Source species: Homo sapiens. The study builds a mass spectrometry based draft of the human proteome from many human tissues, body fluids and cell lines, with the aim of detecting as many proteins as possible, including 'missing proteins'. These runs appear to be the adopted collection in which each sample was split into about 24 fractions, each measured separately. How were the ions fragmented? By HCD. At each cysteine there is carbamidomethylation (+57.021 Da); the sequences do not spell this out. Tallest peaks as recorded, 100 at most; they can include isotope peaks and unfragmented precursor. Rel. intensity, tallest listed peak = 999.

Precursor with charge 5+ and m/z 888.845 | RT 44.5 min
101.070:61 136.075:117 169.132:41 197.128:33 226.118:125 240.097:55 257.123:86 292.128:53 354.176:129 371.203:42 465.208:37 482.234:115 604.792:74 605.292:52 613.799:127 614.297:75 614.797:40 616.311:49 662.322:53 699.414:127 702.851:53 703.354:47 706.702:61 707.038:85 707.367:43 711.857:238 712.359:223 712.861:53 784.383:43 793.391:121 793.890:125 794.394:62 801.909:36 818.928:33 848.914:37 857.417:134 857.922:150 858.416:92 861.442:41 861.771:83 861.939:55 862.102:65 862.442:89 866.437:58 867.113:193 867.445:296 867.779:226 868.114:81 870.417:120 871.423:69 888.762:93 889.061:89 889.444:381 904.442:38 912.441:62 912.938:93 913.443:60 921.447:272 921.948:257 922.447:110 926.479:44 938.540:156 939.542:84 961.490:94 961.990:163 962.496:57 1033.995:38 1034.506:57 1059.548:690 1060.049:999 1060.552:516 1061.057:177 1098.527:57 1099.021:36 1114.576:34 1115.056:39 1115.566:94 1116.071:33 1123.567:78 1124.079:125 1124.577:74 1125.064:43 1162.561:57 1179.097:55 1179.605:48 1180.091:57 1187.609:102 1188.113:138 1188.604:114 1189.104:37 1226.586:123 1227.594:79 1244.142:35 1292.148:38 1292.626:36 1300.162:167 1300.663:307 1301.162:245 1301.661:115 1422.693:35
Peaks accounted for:
699.414 → y(6)
938.540 → y(9) +PAA
861.939 → y(16)++
961.490 → y(18)++ +AQ
1059.548 → y(20)++ +PV
706.702 → y(20)+++
1123.567 → y(21)++ +Q
1187.609 → y(22)++ +Q
1300.162 → y(24)++ +PQ
867.113 → y(24)+++
870.417 → b(7)
1226.586 → b(11)
613.799 → b(11)++
662.322 → b(12)++ +P
1422.693 → b(13) +V
711.857 → b(13)++
793.391 → b(14)++ +Y
857.417 → b(15)++ +Q
921.447 → b(16)++ +Q
1033.995 → b(18)++ +PQ
1114.576 → y(21)-H2O++
1115.056 → y(21)-NH3++
1179.097 → y(22)-NH3++
240.097 → b(2)-H2O
465.208 → b(4)-H2O
604.792 → b(11)-H2O++
702.851 → b(13)-H2O++
784.383 → b(14)-H2O++
848.914 → b(15)-NH3++
912.441 → b(16)-H2O++
912.938 → b(16)-NH3++
169.132 → internal PV-CO
197.128 → internal PV
226.118 → internal QP
257.123 → internal QQ
292.128 → internal YQ
354.176 → internal QQP
482.234 → internal QQPQ
616.311 → internal PVYQQ
101.070 → Q immonium
136.075 → Y immonium
605.292 → b(11)-H2O++ isotope
614.297 → b(11)++ isotope
614.797 → b(11)++ 2nd isotope
703.354 → b(13)-H2O++ isotope
707.038 → y(20)+++ isotope
707.367 → y(20)+++ 2nd isotope
712.359 → b(13)++ isotope
712.861 → b(13)++ 2nd isotope
793.890 → b(14)++ isotope
794.394 → b(14)++ 2nd isotope
857.922 → b(15)++ isotope
858.416 → b(15)++ 2nd isotope
862.442 → y(16)++ isotope
867.445 → y(24)+++ isotope
867.779 → y(24)+++ 2nd isotope
868.114 → y(24)+++ 3rd isotope
871.423 → b(7) isotope
913.443 → b(16)-NH3++ isotope
921.948 → b(16)++ isotope
922.447 → b(16)++ 2nd isotope
939.542 → y(9) isotope
961.990 → y(18)++ isotope
962.496 → y(18)++ 2nd isotope
1060.049 → y(20)++ isotope
1060.552 → y(20)++ 2nd isotope
1061.057 → y(20)++ 3rd isotope
1115.566 → y(21)-NH3++ isotope
1116.071 → y(21)-NH3++ 2nd isotope
1179.605 → y(22)-NH3++ isotope
1188.113 → y(22)++ isotope
1188.604 → y(22)++ 2nd isotope
1189.104 → y(22)++ 3rd isotope
1227.594 → b(11) isotope
1300.663 → y(24)++ isotope
1301.162 → y(24)++ 2nd isotope
1301.661 → y(24)++ 3rd isotope
Match: Q(deam)QQPHHIPTSAPVYQQPQQQPVAQSYGGYKEPAAPVSIQR (leaning); else QQQ(deam)PHHIPTSAPVYQQPQQQPVAQSYGGYKEPAAPVSIQR (doubtful)
The fragments leave the site open.